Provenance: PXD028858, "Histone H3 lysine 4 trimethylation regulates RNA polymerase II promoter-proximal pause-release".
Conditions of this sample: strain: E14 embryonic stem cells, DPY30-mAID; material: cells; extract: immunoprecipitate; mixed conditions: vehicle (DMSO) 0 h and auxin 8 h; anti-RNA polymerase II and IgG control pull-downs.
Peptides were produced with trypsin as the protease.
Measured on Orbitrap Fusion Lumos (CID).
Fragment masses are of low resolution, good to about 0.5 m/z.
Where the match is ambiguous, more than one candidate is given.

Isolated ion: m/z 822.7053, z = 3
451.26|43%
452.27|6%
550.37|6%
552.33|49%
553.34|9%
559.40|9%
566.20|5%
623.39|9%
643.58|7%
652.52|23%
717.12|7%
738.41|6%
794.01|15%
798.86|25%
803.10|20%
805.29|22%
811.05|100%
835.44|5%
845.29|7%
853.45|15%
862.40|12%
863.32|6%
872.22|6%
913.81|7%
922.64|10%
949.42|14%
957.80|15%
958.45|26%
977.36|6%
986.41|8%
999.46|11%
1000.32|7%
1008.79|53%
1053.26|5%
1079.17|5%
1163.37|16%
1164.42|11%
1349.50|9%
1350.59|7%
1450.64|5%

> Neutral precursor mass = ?
2465.094 Da, which is the difference m/z − 1.00728 multiplied by 3.

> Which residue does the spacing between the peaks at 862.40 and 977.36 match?
For a gap of 114.96, the match is aspartate (D), with residue mass 115.03.

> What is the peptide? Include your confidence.
QYANDNGVDGEWTYDDATK[TMTpro] (0.99)

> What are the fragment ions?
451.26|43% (y1)
452.27|6% (y1 isotope)
550.37|6% (unassigned)
552.33|49% (y2)
553.34|9% (y2 isotope)
559.40|9% (y7++)
566.20|5% (unassigned)
623.39|9% (y3)
643.58|7% (unassigned)
652.52|23% (y8++)
717.12|7% (unassigned)
738.41|6% (y4)
794.01|15% (y11-H2O++)
798.86|25% (unassigned)
803.10|20% (y11++)
805.29|22% (unassigned)
811.05|100% (unassigned)
835.44|5% (y5-H2O)
845.29|7% (b8-NH3)
853.45|15% (y5)
862.40|12% (b8)
863.32|6% (b8 isotope)
872.22|6% (unassigned)
913.81|7% (unassigned)
922.64|10% (b16++)
949.42|14% (unassigned)
957.80|15% (b17++)
958.45|26% (unassigned)
977.36|6% (b9)
986.41|8% (y15-H2O++)
999.46|11% (y6-NH3 or b18-H2O++)
1000.32|7% (unassigned)
1008.79|53% (b18++)
1053.26|5% (unassigned)
1079.17|5% (y17-H2O++)
1163.37|16% (b11)
1164.42|11% (b11 isotope)
1349.50|9% (b12)
1350.59|7% (b12 isotope)
1450.64|5% (b13)

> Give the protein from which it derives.
Immunoglobulin G-binding protein G (spg, P06654, Streptococcus sp.), residues 258 to 276.

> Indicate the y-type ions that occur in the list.
y1, y2, y3, y4, y5, y7, y8 and y11.